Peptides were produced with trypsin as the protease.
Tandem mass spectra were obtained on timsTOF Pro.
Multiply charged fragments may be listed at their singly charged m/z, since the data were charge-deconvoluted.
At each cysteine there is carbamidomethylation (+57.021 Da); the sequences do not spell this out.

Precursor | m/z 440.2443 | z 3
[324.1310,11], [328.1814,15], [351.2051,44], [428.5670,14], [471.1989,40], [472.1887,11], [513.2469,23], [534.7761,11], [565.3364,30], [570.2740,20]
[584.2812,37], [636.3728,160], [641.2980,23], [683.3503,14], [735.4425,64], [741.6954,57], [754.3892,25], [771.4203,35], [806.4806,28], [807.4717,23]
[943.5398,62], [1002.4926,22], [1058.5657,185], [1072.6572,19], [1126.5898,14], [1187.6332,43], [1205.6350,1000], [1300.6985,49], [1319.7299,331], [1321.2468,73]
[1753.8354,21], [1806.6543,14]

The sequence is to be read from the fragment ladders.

A neutral mass of 1317.711 Da follows from the precursor at m/z 440.2443 with charge 3+.

With water plus a proton (19.018) as the starting point, the y ladder from the C-terminus reads:
y(n) 351.2051: +332.1873 = a gap that this step does not resolve
y(n) 565.3364: +214.1313 = tentatively L/I + T, order unknown
y(n) 636.3728: +71.0364 = A
y(n) 735.4425: +99.0697 = V
y(n) 806.4806: +71.0381 = A
y(n) 943.5398: +137.0592 = H
y(n) 1058.5657: +115.0259 = D
y(n) 1205.6350: +147.0693 = F
Between the last y ion and the whole peptide (MH+): 113.08 = L/I

b series read N-terminus first; origin at a proton (1.007):
b(n) 513.2469: +512.2396 = a gap that this step does not resolve
b(n) 584.2812: +71.0343 = A
b(n) 683.3503: +99.0691 = V
b(n) 754.3892: +71.0389 = A

Together the steps give LFDHAVA<gap 214.1313><gap 332.1873>, with each open stretch written as its mass. L is written for L/I.

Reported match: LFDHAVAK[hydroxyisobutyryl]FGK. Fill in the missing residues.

214.1313: K[hydroxyisobutyryl], 214.132 by calculation
332.1873: FGK, 332.185 by calculation
Peptide mass: 1317.708 Da (calculated).

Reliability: 90%
Fragment annotation: int(DHA) = 324.1310 | y3 = 351.2051 | int(FDHA) = 471.1989 | b4 = 513.2469 | y4 = 565.3364 | b5 = 584.2812 | y5 = 636.3728 | b6 = 683.3503 | y6 = 735.4425 | b7 = 754.3892 | y7 = 806.4806 | y8 = 943.5398 | y9 = 1058.5657 | y10-H2O = 1187.6332 | y10 = 1205.6350